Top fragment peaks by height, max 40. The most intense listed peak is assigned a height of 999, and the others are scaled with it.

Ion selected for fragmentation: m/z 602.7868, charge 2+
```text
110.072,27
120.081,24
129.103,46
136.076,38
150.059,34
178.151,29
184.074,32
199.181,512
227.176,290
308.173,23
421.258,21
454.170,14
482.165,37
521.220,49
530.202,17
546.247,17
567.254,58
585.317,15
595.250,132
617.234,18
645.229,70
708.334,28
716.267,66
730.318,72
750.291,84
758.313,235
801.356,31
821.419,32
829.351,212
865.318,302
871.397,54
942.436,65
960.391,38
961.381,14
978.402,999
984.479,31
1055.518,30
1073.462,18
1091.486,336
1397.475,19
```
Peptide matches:
#1 ILLDNDHYAM, probability 99%
Modifications: none
Elemental formula: C53H81N13O17S
Error: -0.3 ppm
Intensity explained: 69%
Cleavages seen: 8 of 9
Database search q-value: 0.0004
Organism: Homo sapiens
Measured neutral mass: 1203.559 Da
Peak identities: 150.059 y_1, 521.220 y_4, 750.291 y_6, 865.318 y_7, 978.402 y_8, 1091.486 y_9, 546.247 y_9 2+, 227.176 b_2, 821.419 b_7, 984.479 b_8, 1055.518 b_9, 960.391 y_8-H2O, 961.381 y_8-NH3, 199.181 a_2, 482.165 int. DNDH, 530.202 int. NDHY, 110.072 immonium H, 136.076 immonium Y

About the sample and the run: The analysed material came from Homo sapiens. Recorded for this sample: strain: HCT116; material: colon cancer cells. Protease treatment was omitted before the peptides were measured. Acquisition instrument: Orbitrap Fusion Lumos.